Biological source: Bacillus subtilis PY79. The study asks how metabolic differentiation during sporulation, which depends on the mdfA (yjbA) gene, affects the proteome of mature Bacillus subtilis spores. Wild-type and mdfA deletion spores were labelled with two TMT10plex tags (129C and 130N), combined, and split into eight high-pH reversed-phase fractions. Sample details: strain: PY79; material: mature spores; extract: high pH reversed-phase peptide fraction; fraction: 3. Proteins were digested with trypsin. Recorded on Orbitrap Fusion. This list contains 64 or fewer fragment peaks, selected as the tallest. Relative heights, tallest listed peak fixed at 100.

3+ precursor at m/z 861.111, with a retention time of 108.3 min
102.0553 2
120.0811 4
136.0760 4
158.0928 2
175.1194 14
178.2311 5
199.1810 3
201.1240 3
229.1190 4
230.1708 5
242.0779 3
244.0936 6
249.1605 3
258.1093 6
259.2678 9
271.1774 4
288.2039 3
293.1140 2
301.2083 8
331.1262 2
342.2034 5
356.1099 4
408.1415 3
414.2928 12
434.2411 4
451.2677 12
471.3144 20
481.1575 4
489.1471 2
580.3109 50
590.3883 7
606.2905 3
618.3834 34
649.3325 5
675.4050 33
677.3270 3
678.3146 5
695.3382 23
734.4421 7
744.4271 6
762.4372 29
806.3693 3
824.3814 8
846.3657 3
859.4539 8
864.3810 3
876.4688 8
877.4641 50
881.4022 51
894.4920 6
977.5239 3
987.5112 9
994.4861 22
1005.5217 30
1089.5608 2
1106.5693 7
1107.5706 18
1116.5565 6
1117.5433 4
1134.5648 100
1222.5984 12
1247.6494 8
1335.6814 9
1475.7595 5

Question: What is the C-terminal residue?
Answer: It is arginine (R).

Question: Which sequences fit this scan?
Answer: [+229.1629]-ALGFGSDQEILDLIGENEYLR 90%

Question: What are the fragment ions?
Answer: 102.0553 [imm E], 120.0811 [imm F], 136.0760 [imm Y], 158.0928 [y1-NH3], 175.1194 [y1], 201.1240 [int. LD-CO], 229.1190 [int. LD], 230.1708 [intact tag], 244.0936 [int. DQ], 258.1093 [int. QE], 271.1774 [y2-NH3], 288.2039 [y2], 293.1140 [int. EY], 301.2083 [b1], 331.1262 [int. SDQ], 342.2034 [int. ILD], 414.2928 [b2], 434.2411 [y3-NH3], 451.2677 [y3], 471.3144 [b3], 580.3109 [y4], 590.3883 [a4], 618.3834 [b4], 675.4050 [b5], 677.3270 [y5-NH3], 734.4421 [a6], 744.4271 [b6-H2O], 762.4372 [b6], 806.3693 [y6-NH3], 859.4539 [b7-H2O], 877.4641 [b7], 977.5239 [a8], 987.5112 [b8-H2O], 1005.5217 [b8], 1089.5608 [y9-NH3], 1106.5693 [a9], 1116.5565 [b9-H2O], 1117.5433 [b9-NH3], 1134.5648 [b9], 1247.6494 [b10], 1475.7595 [b12]

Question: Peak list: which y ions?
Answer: y1, y2, y3 and y4.